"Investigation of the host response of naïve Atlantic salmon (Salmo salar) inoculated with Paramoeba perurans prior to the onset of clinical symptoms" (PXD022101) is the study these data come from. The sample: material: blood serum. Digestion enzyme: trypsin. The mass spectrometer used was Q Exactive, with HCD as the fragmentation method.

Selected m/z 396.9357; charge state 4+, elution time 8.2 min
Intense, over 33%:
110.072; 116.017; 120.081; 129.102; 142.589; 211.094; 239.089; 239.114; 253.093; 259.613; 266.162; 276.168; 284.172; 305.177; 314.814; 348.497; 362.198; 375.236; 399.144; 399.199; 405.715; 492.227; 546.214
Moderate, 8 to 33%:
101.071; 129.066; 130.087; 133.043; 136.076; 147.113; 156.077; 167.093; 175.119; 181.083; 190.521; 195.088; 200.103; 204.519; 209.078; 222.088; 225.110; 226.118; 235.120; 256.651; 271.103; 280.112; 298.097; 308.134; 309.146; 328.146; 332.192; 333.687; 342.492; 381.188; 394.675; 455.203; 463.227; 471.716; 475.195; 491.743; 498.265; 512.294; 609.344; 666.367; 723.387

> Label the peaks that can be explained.
* 101.071 = immonium Q
* 110.072 = immonium H
* 133.043 = immonium C(cam)
* 175.119 = y1
* 226.118 = b2-H2O
* 256.651 = y4²⁺
* 276.168 = y2
* 305.177 = y5²⁺
* 333.687 = y6²⁺
* 362.198 = y7²⁺
* 375.236 = y3
* 405.715 = y8²⁺
* 463.227 = y9²⁺
* 475.195 = b4
* 491.743 = y10²⁺
* 512.294 = y4
* 609.344 = y5
* 666.367 = y6
* 723.387 = y7

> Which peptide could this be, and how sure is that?
1. KDAC[Carbamidomethyl]QGDSGGPHVTR (firm)

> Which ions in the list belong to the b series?
b4.

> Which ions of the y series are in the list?
y1, y2, y3, y4, y5, y6, y7, y8, y9 and y10.